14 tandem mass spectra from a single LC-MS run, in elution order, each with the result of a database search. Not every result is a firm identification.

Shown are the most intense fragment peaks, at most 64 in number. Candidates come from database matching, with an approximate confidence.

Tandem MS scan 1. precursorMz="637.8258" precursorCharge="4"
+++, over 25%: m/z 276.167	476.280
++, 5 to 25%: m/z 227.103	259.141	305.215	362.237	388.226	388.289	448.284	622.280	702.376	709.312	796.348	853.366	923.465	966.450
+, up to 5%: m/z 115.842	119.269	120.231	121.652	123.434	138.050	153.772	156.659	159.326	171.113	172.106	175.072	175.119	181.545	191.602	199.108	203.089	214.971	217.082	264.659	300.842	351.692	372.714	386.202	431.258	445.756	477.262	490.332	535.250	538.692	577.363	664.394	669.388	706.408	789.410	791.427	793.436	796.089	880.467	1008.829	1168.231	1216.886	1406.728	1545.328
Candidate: [TMTpro]-GNPESSGK[TMTpro]TDLGSSSSGDTR with an M+1 precursor - 99%
Formula: C90[13C]14H173N27[15N]4O42
Calculated monoisotopic mass: 2546.2705 Da
Cleavages seen: 12 of 19
Source protein: G protein-regulated inducer of neurite outgrowth 1 (Gprin1, Q3UNH4)
Neutral mass: 2547.274 Da (M+1 peak)
Ion assignments:
- 476.280: b2
- 276.167: y2
- 853.366: y9
- 702.376: b4
- 448.284: a2
- 362.237: b1
- 966.450: y10
- 305.215: whole tag
- 923.465: y16++
- 709.312: y7
- 622.280: y6
- 259.141: y2-NH3
- 796.348: y8
- 227.103: internal PE
- 175.119: y1
- 199.108: internal PE-CO
- 706.408: internal GK[TMTpro]TD
- 664.394: internal SSGK[TMTpro]
- 789.410: b5
- 535.250: y5
- 791.427: b10++
- 490.332: internal GK[TMTpro]
- 217.082: internal ES
- 577.363: internal SGK[TMTpro]
- 171.113: internal LG
- 175.072: internal SS

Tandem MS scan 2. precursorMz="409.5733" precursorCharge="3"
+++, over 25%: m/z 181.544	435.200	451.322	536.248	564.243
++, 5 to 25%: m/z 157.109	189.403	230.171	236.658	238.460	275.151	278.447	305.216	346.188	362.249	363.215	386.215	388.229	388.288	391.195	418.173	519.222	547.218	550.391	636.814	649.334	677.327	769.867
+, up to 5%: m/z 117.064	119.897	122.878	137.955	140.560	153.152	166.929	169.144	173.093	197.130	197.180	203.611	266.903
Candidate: RYDEIVK[TMTpro] - 95%
Formula: C49[13C]7H92N12[15N]2O16
Calculated monoisotopic mass: 1225.6991 Da
Cleavages seen: 4 of 6
Source protein: Elongation factor 1-alpha 2 (Eef1a2, P62631)
Neutral mass: 1225.698 Da
Ion assignments:
- 435.200: b3
- 564.243: b4
- 451.322: y1
- 536.248: a4
- 418.173: b3-NH3
- 649.334: a5
- 305.216: whole tag
- 550.391: y2
- 677.327: b5
- 547.218: b4-NH3

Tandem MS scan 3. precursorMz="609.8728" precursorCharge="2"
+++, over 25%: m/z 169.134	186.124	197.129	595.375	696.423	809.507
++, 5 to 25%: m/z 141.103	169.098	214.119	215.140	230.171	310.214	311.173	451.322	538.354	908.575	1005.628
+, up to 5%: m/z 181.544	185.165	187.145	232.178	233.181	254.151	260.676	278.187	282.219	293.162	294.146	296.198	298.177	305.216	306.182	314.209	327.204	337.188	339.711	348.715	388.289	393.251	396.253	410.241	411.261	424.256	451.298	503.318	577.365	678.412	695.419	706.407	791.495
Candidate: NVPVITGSK[TMTpro] - 99%
Formula: C48[13C]7H96N12[15N]2O16
Calculated monoisotopic mass: 1217.7304 Da
Cleavages seen: 7 of 8
Source protein: Prohibitin 1 (Phb1, P67778)
Neutral mass: 1217.731 Da
Ion assignments:
- 197.129: internal VP
- 169.134: internal VP-CO
- 696.423: y4
- 595.375: y3
- 186.124: a2
- 809.507: y5
- 538.354: y2
- 451.322: y1
- 310.214: internal PVI
- 214.119: b2
- 311.173: b3
- 1005.628: y7
- 908.575: y6
- 215.140: internal IT
- 678.412: y4-H2O
- 411.261: internal PVIT
- 305.216: whole tag
- 187.145: internal IT-CO
- 791.495: y5-H2O
- 396.253: y5-H2O++
- 339.711: y4-H2O++
- 577.365: y3-H2O
- 410.241: b4
- 296.198: internal VPV
- 348.715: y4++
- 294.146: b3-NH3
- 503.318: y7++
- 314.209: internal VIT
- 293.162: b3-H2O

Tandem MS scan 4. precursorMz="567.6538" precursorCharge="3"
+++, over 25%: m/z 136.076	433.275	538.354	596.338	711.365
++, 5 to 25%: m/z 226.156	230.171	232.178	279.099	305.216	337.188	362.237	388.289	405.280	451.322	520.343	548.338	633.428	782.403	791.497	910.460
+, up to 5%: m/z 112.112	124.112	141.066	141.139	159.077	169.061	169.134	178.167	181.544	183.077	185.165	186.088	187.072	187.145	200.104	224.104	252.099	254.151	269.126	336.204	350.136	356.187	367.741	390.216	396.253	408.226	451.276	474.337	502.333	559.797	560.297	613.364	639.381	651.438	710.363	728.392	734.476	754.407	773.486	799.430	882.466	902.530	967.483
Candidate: [TMTpro]-GAYDAQGT[Dehydrated]LSK[TMTpro] - 85%
Formula: C63[13C]14H123N15[15N]4O23
Calculated monoisotopic mass: 1699.9390 Da
Cleavages seen: 10 of 10
Neutral mass: 1699.940 Da
Ion assignments:
- 711.365: b4
- 433.275: b2
- 538.354: y2
- 596.338: b3
- 136.076: imm(Y)
- 782.403: b5
- 451.322: y1
- 362.237: b1
- 791.497: y5
- 305.216: whole tag
- 405.280: a2
- 279.099: internal YD
- 520.343: y2-H2O
- 633.428: y3-H2O
- 910.460: b6
- 159.077: internal DA-CO
- 754.407: a5
- 651.438: y3
- 200.104: internal AQ
- 187.072: internal DA
- 902.530: y6-NH3
- 254.151: internal GT[Dehydrated]L
- 734.476: y4
- 882.466: a6
- 269.126: internal QGT[Dehydrated]
- 350.136: internal AYD
- 451.276: y6-H2O++
- 186.088: internal QG
- 141.066: internal GT[Dehydrated]
- 773.486: y5-H2O
- 396.253: y5++
- 367.741: y4++
- 967.483: b7

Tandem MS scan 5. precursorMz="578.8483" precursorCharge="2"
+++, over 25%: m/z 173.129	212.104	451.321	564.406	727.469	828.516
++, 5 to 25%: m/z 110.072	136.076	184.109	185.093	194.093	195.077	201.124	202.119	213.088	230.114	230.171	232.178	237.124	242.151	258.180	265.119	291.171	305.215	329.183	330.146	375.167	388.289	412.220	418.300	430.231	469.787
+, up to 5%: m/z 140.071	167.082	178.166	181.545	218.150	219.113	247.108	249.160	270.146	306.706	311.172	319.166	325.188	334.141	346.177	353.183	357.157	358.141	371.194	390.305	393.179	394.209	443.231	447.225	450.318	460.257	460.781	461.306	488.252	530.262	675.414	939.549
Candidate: SLQTYLK[TMTpro] - 95%
Formula: C47[13C]7H90N10[15N]2O15
Calculated monoisotopic mass: 1155.6824 Da
Cleavages seen: 5 of 6
Source protein: CLIP-associating protein 2 (Clasp2, Q8BRT1)
Neutral mass: 1155.682 Da
Ion assignments:
- 451.321: y1
- 173.129: a2
- 564.406: y2
- 212.104: internal QT-H2O
- 727.469: y3
- 828.516: y4
- 136.076: imm(Y)
- 201.124: b2
- 412.220: b4-H2O
- 230.114: internal QT
- 305.215: whole tag
- 237.124: internal TY-CO
- 329.183: b3
- 469.787: y5-H2O++
- 242.151: internal LQ
- 202.119: internal QT-CO
- 375.167: internal QTY-H2O
- 430.231: b4
- 265.119: internal TY
- 939.549: y5-NH3
- 247.108: internal TY-H2O
- 311.172: b3-H2O
- 393.179: internal QTY

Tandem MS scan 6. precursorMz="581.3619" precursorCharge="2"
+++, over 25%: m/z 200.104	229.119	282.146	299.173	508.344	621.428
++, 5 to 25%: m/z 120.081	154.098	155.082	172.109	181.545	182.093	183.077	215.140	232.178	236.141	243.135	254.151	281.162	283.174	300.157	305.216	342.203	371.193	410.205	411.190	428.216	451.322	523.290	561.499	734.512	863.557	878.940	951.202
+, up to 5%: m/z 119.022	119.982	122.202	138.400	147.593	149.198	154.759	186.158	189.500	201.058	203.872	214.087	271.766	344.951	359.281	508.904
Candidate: QAVELLGK[TMTpro] - 99%
Formula: C46[13C]7H93N11[15N]2O15
Calculated monoisotopic mass: 1160.7090 Da
Cleavages seen: 6 of 7
Source protein: Gamma-soluble NSF attachment protein (Napg, Q9CWZ7)
Neutral mass: 1160.709 Da
Ion assignments:
- 508.344: y2
- 621.428: y3
- 299.173: b3
- 200.104: b2
- 229.119: internal VE
- 282.146: b3-NH3
- 451.322: y1
- 182.093: b2-H2O
- 410.205: b4-H2O
- 172.109: a2
- 734.512: y4
- 411.190: b4-NH3
- 863.557: y5
- 300.157: internal AVE
- 523.290: b5-H2O
- 281.162: b3-H2O
- 428.216: b4
- 215.140: internal EL-CO
- 342.203: internal VEL
- 305.216: whole tag
- 243.135: internal EL
- 183.077: b2-NH3

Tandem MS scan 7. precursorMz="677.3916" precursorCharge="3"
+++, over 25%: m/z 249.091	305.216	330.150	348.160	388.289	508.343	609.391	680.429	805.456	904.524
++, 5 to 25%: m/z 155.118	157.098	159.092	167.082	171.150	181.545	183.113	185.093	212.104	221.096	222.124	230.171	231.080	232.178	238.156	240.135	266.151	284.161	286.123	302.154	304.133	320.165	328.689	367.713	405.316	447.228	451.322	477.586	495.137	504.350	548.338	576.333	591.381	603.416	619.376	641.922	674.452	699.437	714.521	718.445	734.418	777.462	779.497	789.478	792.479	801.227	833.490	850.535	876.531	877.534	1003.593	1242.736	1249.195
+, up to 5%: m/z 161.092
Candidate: M[Oxidation]TVVWDK[TMTpro]AVATGK[TMTpro] - 99%
Formula: C79[13C]14H154N18[15N]4O25S
Calculated monoisotopic mass: 2029.1527 Da
Cleavages seen: 11 of 12
Source protein: Dihydropyrimidinase-related protein 1 (Crmp1, P97427)
Neutral mass: 2029.153 Da
Ion assignments:
- 249.091: b2
- 348.160: b3
- 680.429: y4
- 609.391: y3
- 508.343: y2
- 305.216: whole tag
- 330.150: b3-H2O
- 805.456: internal WDK[TMTpro]A
- 734.418: internal WDK[TMTpro]
- 159.092: imm(W)
- 619.376: internal DK[TMTpro]A
- 548.338: internal DK[TMTpro]
- 779.497: y5
- 231.080: b2-H2O
- 185.093: b2-CH4SO
- 320.165: a3
- 221.096: a2
- 451.322: y1
- 641.922: y7++
- 504.350: internal K[TMTpro]A
- 850.535: y6
- 699.437: y8++
- 833.490: internal VWDK[TMTpro]
- 284.161: b3-CH4SO
- 603.416: internal K[TMTpro]AV
- 718.445: internal DK[TMTpro]AV
- 447.228: b4
- 792.479: y9++
- 591.381: y3-H2O
- 674.452: internal K[TMTpro]AVA

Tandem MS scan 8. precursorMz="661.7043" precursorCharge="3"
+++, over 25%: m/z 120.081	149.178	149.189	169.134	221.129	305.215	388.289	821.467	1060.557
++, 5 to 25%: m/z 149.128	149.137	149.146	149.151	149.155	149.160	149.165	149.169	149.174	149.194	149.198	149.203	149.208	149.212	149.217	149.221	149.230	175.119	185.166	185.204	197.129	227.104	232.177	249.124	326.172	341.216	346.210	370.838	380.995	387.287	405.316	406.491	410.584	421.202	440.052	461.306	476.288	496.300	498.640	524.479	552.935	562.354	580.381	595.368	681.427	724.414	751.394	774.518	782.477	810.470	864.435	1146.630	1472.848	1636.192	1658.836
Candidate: TFK[TMTpro]ELPVNAQNYVR - 60%
Neutral mass: 1982.091 Da
Ion assignments:
- 1060.557: y9
- 221.129: a2
- 305.215: whole tag
- 120.081: imm(F)
- 864.435: y7
- 175.119: y1
- 681.427: b3
- 249.124: b2
- 810.470: b4
- 782.477: a4
- 341.216: b3++

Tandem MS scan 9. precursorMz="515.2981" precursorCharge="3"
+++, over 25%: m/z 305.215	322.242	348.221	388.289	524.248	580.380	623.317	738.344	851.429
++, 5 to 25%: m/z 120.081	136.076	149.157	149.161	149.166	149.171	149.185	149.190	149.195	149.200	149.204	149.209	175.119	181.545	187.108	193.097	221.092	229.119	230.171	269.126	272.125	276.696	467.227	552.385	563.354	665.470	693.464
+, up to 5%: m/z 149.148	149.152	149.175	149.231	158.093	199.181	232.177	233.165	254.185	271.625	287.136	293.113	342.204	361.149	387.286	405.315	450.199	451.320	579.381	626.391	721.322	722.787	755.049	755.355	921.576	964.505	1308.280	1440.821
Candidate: K[TMTpro]FIIDVGYER - 90% / [TMTpro]-KFIIDVGYER - 5%
The peaks do not settle the modification site.
Formula: C66[13C]7H115N15[15N]2O19
Calculated monoisotopic mass: 1542.8731 Da
Cleavages seen: 7 of 9
Source protein: Actin-related protein 3B (Actr3b, Q641P0)
Neutral mass: 1542.872 Da
Ion assignments (top candidate):
- 580.380: b2
- 623.317: y5
- 738.344: y6
- 524.248: y4
- 305.215: whole tag
- 851.429: y7
- 552.385: a2
- 693.464: b3
- 175.119: y1
- 120.081: imm(F)
- 193.097: internal GY-CO
- 665.470: a3
- 136.076: imm(Y)
- 229.119: internal ID
- 272.125: internal DVG
- 563.354: b2-NH3
- 221.092: internal GY
- 467.227: y3
- 287.136: y2-NH3
- 405.315: a1
- 921.576: b5
- 158.093: y1-NH3
- 293.113: internal YE
- 964.505: y8
- 450.199: y3-NH3
- 342.204: internal IID
- 721.322: y6-NH3

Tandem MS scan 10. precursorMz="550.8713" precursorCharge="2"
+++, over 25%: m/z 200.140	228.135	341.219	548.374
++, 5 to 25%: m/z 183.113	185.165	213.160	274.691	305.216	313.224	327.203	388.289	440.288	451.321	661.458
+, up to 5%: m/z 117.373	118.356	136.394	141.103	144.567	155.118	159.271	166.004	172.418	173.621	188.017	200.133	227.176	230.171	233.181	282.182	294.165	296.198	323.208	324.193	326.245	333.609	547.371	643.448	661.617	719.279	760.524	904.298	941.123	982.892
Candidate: NLIVIPK[TMTpro] - 98%
Formula: C46[13C]7H94N10[15N]2O12
Calculated monoisotopic mass: 1099.7290 Da
Cleavages seen: 5 of 6
Neutral mass: 1099.728 Da
Ion assignments:
- 548.374: y2
- 341.219: b3
- 200.140: a2
- 228.135: b2
- 451.321: y1
- 661.458: y3
- 213.160: internal IV
- 305.216: whole tag
- 185.165: internal IV-CO
- 313.224: a3
- 440.288: b4
- 323.208: b3-H2O
- 324.193: b3-NH3
- 227.176: internal LI
- 643.448: y3-H2O
- 326.245: internal LIV
- 760.524: y4

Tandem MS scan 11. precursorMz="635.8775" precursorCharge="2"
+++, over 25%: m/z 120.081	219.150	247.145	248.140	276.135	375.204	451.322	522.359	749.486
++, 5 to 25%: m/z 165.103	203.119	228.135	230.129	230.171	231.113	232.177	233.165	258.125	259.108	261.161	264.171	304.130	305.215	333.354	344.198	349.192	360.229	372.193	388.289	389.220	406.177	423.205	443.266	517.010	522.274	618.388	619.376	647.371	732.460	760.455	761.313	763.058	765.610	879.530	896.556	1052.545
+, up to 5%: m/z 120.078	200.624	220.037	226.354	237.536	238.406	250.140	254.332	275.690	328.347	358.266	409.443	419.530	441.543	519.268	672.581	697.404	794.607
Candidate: VFQFLNAK[TMTpro] - 95%
Formula: C55[13C]7H96N12[15N]2O14
Calculated monoisotopic mass: 1269.7406 Da
Cleavages seen: 5 of 7
Source protein: Large ribosomal subunit protein eL24 (Rpl24, Q8BP67)
Neutral mass: 1269.740 Da
Ion assignments:
- 276.135: internal FQ
- 451.322: y1
- 120.081: imm(F)
- 219.150: a2
- 522.359: y2
- 375.204: b3
- 749.486: y4
- 247.145: b2
- 248.140: internal FQ-CO
- 423.205: internal FQF
- 233.165: internal FL-CO
- 896.556: y5
- 619.376: y3-NH3
- 261.161: internal FL
- 305.215: whole tag
- 389.220: internal QFL
- 732.460: y4-NH3
- 522.274: b4
- 228.135: internal LN
- 879.530: y5-NH3
- 618.388: y3-H2O

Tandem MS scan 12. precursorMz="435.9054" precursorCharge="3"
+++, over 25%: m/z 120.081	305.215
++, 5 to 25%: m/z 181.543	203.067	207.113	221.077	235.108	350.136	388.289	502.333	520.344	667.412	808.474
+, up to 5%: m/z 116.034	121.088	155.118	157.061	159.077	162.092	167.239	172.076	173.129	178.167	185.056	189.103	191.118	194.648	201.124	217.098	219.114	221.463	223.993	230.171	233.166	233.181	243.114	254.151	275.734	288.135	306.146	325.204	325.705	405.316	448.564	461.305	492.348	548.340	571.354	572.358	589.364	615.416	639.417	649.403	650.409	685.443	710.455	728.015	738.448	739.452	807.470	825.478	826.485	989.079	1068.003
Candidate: K[TMTpro]SFASLFSD - 80%
Neutral mass: 1304.694 Da
Ion assignments:
- 120.081: imm(F)
- 305.215: whole tag
- 221.077: y2
- 502.333: b2-H2O
- 207.113: internal SF-CO
- 520.344: b2
- 235.108: internal SF
- 203.067: y2-H2O
- 350.136: y3-H2O
- 667.412: b3
- 173.129: internal SL-CO
- 807.470: b5-H2O
- 116.034: y1-H2O
- 191.118: internal FA-CO
- 288.135: internal SFA-H2O
- 219.114: internal FA
- 492.348: a2
- 159.077: internal AS
- 217.098: internal SF-H2O
- 306.146: internal SFA
- 405.316: a1
- 738.448: b4
- 825.478: b5
- 201.124: internal SL
- 325.204: b3-H2O++
- 710.455: a4
- 649.403: b3-H2O
- 639.417: a3

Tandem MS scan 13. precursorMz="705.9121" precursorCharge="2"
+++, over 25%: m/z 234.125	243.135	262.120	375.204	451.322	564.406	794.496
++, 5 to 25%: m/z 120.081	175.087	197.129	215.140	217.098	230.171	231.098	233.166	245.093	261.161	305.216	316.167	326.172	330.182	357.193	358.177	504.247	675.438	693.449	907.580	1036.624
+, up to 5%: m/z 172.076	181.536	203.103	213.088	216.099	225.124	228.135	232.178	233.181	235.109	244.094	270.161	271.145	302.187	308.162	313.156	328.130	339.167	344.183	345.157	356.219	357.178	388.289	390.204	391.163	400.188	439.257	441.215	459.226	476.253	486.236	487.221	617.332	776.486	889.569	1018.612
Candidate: NFLELTELK[TMTpro] - 99%
Formula: C59[13C]7H108N12[15N]2O19
Calculated monoisotopic mass: 1409.8091 Da
Cleavages seen: 7 of 8
Source protein: V-type proton ATPase 116 kDa subunit a 1 (Atp6v0a1, Q9Z1G4)
Neutral mass: 1409.810 Da
Ion assignments:
- 234.125: a2
- 451.322: y1
- 262.120: b2
- 375.204: b3
- 564.406: y2
- 794.496: y4
- 243.135: internal LE
- 120.081: imm(F)
- 693.449: y3
- 907.580: y5
- 215.140: internal LT
- 357.193: b3-H2O
- 358.177: b3-NH3
- 305.216: whole tag
- 504.247: b4
- 233.166: internal FL-CO
- 326.172: internal ELT-H2O
- 1036.624: y6
- 261.161: internal FL
- 245.093: b2-NH3
- 197.129: internal LT-H2O
- 675.438: y3-H2O
- 231.098: internal TE
- 344.183: internal ELT
- 390.204: internal FLE
- 356.219: internal LEL
- 225.124: internal LE-H2O
- 487.221: b4-NH3
- 776.486: y4-H2O
- 1018.612: y6-H2O
- 476.253: a4
- 889.569: y5-H2O
- 213.088: internal TE-H2O
- 486.236: b4-H2O
- 203.103: internal TE-CO
- 617.332: b5

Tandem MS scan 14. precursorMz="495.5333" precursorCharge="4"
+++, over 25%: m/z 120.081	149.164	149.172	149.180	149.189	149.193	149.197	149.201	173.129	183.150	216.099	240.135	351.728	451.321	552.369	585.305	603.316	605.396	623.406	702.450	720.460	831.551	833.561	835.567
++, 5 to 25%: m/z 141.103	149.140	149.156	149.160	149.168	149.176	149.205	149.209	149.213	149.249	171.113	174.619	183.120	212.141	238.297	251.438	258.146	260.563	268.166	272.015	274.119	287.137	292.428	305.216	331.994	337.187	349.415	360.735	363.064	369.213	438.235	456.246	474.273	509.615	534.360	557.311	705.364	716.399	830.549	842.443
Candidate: TPIGSFLGSLASQPATK[TMTpro] - 99%
Formula: C83[13C]7H148N20[15N]2O27
Calculated monoisotopic mass: 1978.1060 Da
Cleavages seen: 8 of 16
Source protein: Acetyl-CoA acetyltransferase, mitochondrial (Acat1, Q8QZT1)
Neutral mass: 1978.104 Da
Ion assignments:
- 552.369: y2
- 702.450: y4-H2O
- 451.321: y1
- 720.460: y4
- 585.305: b6-H2O
- 603.316: b6
- 351.728: y4-H2O++
- 120.081: imm(F)
- 240.135: internal IGS-H2O
- 623.406: y3
- 605.396: y3-H2O
- 456.246: b5
- 438.235: b5-H2O
- 171.113: a2
- 842.443: b9-H2O
- 369.213: b4
- 305.216: whole tag
- 360.735: y4++
- 268.166: internal PIG
- 716.399: b7
- 534.360: y2-H2O
- 287.137: internal ASQ
- 258.146: internal IGS

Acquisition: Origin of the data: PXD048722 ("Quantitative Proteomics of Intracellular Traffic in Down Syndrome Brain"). The material is from Mus musculus. Proteins were digested with trypsin. Analysis was carried out on Orbitrap Fusion.